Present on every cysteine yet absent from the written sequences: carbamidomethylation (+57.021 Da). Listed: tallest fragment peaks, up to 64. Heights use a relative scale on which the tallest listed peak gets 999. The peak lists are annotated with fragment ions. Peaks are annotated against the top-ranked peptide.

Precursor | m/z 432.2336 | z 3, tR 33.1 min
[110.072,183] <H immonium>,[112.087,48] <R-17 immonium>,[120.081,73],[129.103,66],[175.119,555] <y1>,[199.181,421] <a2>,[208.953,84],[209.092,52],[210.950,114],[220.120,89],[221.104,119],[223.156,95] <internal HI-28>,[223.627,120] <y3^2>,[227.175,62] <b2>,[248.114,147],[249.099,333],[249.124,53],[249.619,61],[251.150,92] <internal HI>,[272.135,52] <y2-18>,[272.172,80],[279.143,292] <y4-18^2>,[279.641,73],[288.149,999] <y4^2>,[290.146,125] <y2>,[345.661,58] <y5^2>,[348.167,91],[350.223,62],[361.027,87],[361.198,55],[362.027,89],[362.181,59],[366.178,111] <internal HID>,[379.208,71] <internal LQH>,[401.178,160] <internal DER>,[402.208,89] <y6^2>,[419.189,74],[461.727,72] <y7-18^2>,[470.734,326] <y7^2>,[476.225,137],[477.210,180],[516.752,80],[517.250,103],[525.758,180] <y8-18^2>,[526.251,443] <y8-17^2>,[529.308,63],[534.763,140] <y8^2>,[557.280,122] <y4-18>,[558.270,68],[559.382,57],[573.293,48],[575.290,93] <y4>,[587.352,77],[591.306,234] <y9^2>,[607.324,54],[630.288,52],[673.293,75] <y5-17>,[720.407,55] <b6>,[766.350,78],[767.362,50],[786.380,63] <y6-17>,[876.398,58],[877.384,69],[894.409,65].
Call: LLQHIDERDR
Certainty: 0.99
Chemical formula: C54H91N19O18
Error: +0.0 ppm
Intensity explained: 63%
Cleavages seen: 9 of 9
From protein: Growth/differentiation factor 9 (GDF9, O60383)
Position in protein: 49-58
Neutral mass: 1293.679 Da
Residues whose order the peaks leave open: none

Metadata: The sample was sourced from Homo sapiens. How were the ions fragmented? By HCD.